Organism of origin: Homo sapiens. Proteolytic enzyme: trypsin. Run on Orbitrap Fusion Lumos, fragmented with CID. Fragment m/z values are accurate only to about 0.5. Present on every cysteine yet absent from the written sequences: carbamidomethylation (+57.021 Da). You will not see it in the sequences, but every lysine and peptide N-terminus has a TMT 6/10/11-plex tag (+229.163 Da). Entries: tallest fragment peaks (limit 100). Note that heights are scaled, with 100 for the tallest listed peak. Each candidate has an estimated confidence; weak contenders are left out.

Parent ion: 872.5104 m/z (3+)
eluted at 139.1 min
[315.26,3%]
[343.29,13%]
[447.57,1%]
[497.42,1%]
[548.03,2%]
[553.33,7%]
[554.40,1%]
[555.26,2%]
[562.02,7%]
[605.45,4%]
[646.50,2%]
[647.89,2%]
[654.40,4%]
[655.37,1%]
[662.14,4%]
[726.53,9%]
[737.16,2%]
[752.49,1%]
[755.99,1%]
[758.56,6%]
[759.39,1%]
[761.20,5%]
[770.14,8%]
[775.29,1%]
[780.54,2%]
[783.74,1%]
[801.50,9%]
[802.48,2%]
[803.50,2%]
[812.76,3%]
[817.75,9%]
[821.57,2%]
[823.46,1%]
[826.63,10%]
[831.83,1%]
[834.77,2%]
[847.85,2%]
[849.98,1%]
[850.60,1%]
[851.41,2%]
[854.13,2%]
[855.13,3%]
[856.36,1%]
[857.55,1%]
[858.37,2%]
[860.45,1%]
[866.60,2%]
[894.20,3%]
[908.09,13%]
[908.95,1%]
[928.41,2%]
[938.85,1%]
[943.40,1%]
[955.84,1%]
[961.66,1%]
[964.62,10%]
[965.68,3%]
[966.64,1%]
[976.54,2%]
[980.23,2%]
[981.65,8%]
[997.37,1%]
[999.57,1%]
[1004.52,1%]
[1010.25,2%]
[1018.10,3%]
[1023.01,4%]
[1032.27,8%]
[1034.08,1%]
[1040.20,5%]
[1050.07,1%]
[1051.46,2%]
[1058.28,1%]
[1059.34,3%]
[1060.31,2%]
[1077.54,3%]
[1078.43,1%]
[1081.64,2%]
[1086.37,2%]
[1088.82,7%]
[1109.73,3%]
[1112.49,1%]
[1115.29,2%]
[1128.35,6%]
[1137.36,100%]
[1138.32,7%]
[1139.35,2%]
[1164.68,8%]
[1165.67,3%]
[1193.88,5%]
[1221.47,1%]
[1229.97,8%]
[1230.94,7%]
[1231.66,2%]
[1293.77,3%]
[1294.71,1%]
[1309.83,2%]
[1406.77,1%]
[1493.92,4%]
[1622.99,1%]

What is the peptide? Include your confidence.
LPPKVESLESLYFTPIPAR - firm

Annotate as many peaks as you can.
y18^2+ or b16^2+ = 1137.36; y3 or b1 = 343.29; b12^2+ = 908.09; y8 = 964.62; b11^2+ = 826.63; y7 = 801.50; b11-18^2+ = 817.75; b9^2+ = 726.53; b13^2+ = 981.65; b14^2+ = 1032.27; y10 = 1164.68; b10^2+ = 770.14; y5 = 553.33; b6^2+ = 562.02; y17^2+ = 1088.82; y16^2+ = 1040.20; b8^2+ = 662.14; y6 = 654.40; y13 = 1493.92; b7^2+ = 605.45; y11 = 1293.77; y10 M+1 = 1165.67; y9 = 1077.54; a1 = 315.26; y7 M+1 = 802.48; y11 M+1 = 1294.71; y9 M+1 = 1078.43; y5 M+1 = 554.40; y6 M+1 = 655.37